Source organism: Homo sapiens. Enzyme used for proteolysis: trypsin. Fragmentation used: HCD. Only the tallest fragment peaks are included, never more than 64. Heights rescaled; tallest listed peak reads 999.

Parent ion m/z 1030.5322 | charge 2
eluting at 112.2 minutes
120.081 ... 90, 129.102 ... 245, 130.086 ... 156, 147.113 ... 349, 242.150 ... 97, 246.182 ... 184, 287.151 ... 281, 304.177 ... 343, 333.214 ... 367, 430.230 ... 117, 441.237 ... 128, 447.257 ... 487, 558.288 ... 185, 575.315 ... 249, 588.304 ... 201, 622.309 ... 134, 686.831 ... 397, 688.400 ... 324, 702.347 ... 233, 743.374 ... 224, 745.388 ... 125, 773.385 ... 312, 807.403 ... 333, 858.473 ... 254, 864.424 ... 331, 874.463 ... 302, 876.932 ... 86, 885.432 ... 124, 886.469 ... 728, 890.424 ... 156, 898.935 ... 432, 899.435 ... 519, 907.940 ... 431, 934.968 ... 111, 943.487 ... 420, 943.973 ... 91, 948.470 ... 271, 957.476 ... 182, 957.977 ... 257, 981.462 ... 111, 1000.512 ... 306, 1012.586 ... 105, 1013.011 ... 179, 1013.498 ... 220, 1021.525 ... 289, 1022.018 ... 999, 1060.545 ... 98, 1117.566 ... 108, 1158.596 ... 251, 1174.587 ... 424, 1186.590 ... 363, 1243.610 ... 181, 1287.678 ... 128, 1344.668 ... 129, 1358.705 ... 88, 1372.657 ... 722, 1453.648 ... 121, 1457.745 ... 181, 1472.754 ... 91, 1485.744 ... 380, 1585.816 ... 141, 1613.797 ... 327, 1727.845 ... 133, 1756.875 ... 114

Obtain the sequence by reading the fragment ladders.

Since the precursor at m/z 1030.5322 has charge 2+, its neutral mass is 2059.050 Da.

y ions: C-terminus first, starting mass water plus a proton (19.018):
y1 147.113: +128.095 = K
y2 246.182: +99.069 = V
y3 333.214: +87.032 = S
y4 447.257: +114.043 = N
y5 575.315: +128.058 = Q
y6 688.400: +113.085 = L/I
y(n) 874.463: +186.063 = a gap consistent with W, or A + D, or E + G
y(n) 1060.545: +186.082 = W
y(n) 1117.566: +57.021 = G
y(n) 1174.587: +57.021 = G
y(n) 1287.678: +113.091 = L/I
y(n) 1358.705: +71.027 = A
y(n) 1472.754: +114.049 = N
y(n) 1756.875: +284.121 = a gap consistent with F + H
The last y ion falls 303.18 short of MH+, which corresponds to a gap consistent with F + R

b series from the N-terminal end, starting value H+ (1.007):
b2 304.177: +303.170 = a gap consistent with F + R
b3 441.237: +137.060 = H
b4 588.304: +147.067 = F
b5 702.347: +114.043 = N
b6 773.385: +71.038 = A
b7 886.469: +113.084 = L/I
b8 943.487: +57.018 = G
b9 1000.512: +57.025 = G
b10 1186.590: +186.078 = W
b11 1243.610: +57.020 = G
b12 1372.657: +129.047 = E
b13 1485.744: +113.087 = L/I
b14 1613.797: +128.053 = Q
b15 1727.845: +114.048 = N
The gap from the last b ion to the whole peptide (MH+, less water) is 314.20, which corresponds to a stretch that the mass alone does not identify

Combined: [303.170]HFNALGGWGELQNSVK. These steps give only the mass of each gap. L is written for L/I.

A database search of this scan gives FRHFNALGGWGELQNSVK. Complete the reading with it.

Gap 303.170 -> FR (303.170)
Its calculated mass is 2059.039 Da, and the precursor gives 2059.050.

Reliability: confident
Peaks accounted for:
* 120.081 = Imm-F
* 129.102 = y1-H2O
* 130.086 = y1-NH3
* 147.113 = y1
* 242.150 = internal-LQ
* 246.182 = y2
* 287.151 = b2-NH3
* 304.177 = b2
* 333.214 = y3
* 430.230 = y4-NH3
* 441.237 = b3
* 447.257 = y4
* 558.288 = y5-NH3
* 575.315 = y5
* 588.304 = b4
* 622.309 = b11²⁺
* 686.831 = b12²⁺
* 688.400 = y6
* 702.347 = b5
* 743.374 = b13²⁺
* 745.388 = a6
* 773.385 = b6
* 807.403 = b14²⁺
* 858.473 = a7
* 864.424 = b15²⁺
* 874.463 = y8
* 886.469 = b7
* 898.935 = b16-H2O²⁺
* 899.435 = b16-NH3²⁺
* 907.940 = b16²⁺
* 943.487 = b8
* 948.470 = b17-H2O²⁺
* 957.476 = b17²⁺
* 957.977 = b17²⁺ isotope
* 1000.512 = b9
* 1021.525 = prec-H2O²⁺
* 1022.018 = prec-NH3²⁺
* 1060.545 = y9
* 1117.566 = y10
* 1158.596 = a10
* 1174.587 = y11
* 1186.590 = b10
* 1243.610 = b11
* 1287.678 = y12
* 1344.668 = a12
* 1358.705 = y13
* 1372.657 = b12
* 1457.745 = a13
* 1472.754 = y14
* 1485.744 = b13
* 1613.797 = b14
* 1727.845 = b15
* 1756.875 = y16